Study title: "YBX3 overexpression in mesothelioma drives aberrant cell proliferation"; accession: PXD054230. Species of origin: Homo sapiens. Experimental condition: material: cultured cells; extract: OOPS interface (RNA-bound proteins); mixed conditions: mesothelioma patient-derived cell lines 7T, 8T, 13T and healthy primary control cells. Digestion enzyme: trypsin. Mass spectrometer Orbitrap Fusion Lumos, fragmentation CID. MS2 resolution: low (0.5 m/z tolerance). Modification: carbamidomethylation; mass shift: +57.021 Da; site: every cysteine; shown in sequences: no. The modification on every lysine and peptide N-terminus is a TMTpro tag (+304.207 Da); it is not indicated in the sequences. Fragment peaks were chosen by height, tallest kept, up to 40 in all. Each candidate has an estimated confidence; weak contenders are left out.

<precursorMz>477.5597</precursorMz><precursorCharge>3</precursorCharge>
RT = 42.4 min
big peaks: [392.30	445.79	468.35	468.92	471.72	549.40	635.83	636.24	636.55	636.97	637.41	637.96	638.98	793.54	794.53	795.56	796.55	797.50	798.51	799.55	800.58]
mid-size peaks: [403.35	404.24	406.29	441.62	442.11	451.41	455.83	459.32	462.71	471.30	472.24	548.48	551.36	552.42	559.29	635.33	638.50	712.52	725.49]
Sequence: MIYCSHCR - 90%
PTMs: only the fixed ones
Calculated monoisotopic mass: 1429.6589 Da
Mass error: -1.2 ppm
Matched intensity: 10%
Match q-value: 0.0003
Precursor neutral mass: 1429.657 Da
Fragment annotation: 441.62 = y6++, 471.72 = precursor-H2O+++, 549.40 = b2, 559.29 = y4, 712.52 = b3